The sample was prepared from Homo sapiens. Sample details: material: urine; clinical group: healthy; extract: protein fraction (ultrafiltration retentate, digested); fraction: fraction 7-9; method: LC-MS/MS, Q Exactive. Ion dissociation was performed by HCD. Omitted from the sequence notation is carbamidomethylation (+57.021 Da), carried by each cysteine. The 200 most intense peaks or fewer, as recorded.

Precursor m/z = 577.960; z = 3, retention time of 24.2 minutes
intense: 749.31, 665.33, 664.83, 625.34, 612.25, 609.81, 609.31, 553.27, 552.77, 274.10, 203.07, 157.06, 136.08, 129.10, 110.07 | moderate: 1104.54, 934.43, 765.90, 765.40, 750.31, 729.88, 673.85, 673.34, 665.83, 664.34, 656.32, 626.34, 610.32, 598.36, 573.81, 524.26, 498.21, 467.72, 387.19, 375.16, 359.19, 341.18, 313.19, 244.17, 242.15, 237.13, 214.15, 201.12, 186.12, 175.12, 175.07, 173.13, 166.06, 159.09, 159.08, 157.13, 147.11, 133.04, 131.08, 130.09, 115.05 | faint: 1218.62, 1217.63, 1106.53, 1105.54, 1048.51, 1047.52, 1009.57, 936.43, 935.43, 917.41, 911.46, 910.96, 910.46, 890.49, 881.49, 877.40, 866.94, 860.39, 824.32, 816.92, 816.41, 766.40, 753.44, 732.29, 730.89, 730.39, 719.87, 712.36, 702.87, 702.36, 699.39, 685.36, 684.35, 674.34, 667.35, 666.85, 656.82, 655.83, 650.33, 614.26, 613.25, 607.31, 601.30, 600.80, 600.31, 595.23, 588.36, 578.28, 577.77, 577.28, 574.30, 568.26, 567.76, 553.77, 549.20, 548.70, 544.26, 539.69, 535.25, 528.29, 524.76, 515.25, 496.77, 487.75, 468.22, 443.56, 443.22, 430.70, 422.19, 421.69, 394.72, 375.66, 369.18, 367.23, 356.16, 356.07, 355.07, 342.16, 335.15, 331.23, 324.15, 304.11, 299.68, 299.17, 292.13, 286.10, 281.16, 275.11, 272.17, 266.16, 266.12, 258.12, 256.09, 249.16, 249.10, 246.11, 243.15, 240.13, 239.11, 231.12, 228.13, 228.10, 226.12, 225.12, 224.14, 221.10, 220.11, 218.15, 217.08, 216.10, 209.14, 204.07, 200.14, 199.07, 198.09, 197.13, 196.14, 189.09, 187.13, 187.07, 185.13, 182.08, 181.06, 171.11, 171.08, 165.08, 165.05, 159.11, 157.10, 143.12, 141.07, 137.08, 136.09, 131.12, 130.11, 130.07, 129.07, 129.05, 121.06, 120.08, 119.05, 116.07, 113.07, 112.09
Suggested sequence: SDALQLGLGKHNYCR (confidence 99%)
Mods: only the fixed ones | Bond coverage: 12 of 14 | From protein: Urokinase-type plasminogen activator (PLAU, P00749) | Measured neutral mass: 1730.858 Da | Residues the ladder does not order: S1-D2, G9-K10
Fragment ions:
| m/z | ion |
|---|---|
| 175.12 | y1 |
| 335.15 | y2 |
| 498.21 | y3 |
| 612.25 | y4 |
| 749.31 | y5 |
| 375.16 | y5 2+ |
| 934.43 | y7 |
| 467.72 | y7 2+ |
| 524.26 | y8 2+ |
| 1104.54 | y9 |
| 552.77 | y9 2+ |
| 609.31 | y10 2+ |
| 673.34 | y11 2+ |
| 729.88 | y12 2+ |
| 765.40 | y13 2+ |
| 203.07 | b2 |
| 274.10 | b3 |
| 387.19 | b4 |
| 515.25 | b5 |
| 595.23 | y4-NH3 |
| 732.29 | y5-NH3 |
| 430.70 | y6-NH3 2+ |
| 917.41 | y7-NH3 |
| 544.26 | y9-NH3 2+ |
| 664.83 | y11-NH3 2+ |
| 256.09 | b3-H2O |
| 369.18 | b4-H2O |
| 175.07 | a2 |
| 246.11 | a3 |
| 359.19 | a4 |
| 143.12 | internal LG-CO |
| 157.13 | internal AL-CO |
| 159.08 | internal DA-CO |
| 171.11 | internal LG |
| 185.13 | internal AL |
| 186.12 | internal GK |
| 187.07 | internal DA |
| 214.15 | internal LQ-CO |
| 228.13 | internal GLG |
| 242.15 | internal LQ |
| 299.17 | internal QLG |
| 313.19 | internal ALQ |
| 110.07 | H immonium |
| 112.09 | R-NH3 immonium |
| 133.04 | C(cam) immonium |
| 136.08 | Y immonium |
| 137.08 | Y immonium M+1 |
| 187.13 | internal GK M+1 |
| 204.07 | b2 M+1 |
| 243.15 | internal LQ M+1 |
| 275.11 | b3 M+1 |
| 375.66 | y5 2+ M+1 |
| 468.22 | y7 2+ M+1 |
| 524.76 | y8 2+ M+1 |
| 553.27 | y9 2+ M+1 |
| 553.77 | y9 2+ M+2 |
| 609.81 | y10 2+ M+1 |
| 610.32 | y10 2+ M+2 |
| 665.33 | y11-NH3 2+ M+1 |
| 665.83 | y11-NH3 2+ M+2 |
| 673.85 | y11 2+ M+1 |
| 674.34 | y11 2+ M+2 |
| 730.39 | y12 2+ M+1 |
| 730.89 | y12 2+ M+2 |
| 750.31 | y5 M+1 |
| 765.90 | y13 2+ M+1 |
| 766.40 | y13 2+ M+2 |
| 935.43 | y7 M+1 |
| 936.43 | y7 M+2 |
| 1105.54 | y9 M+1 |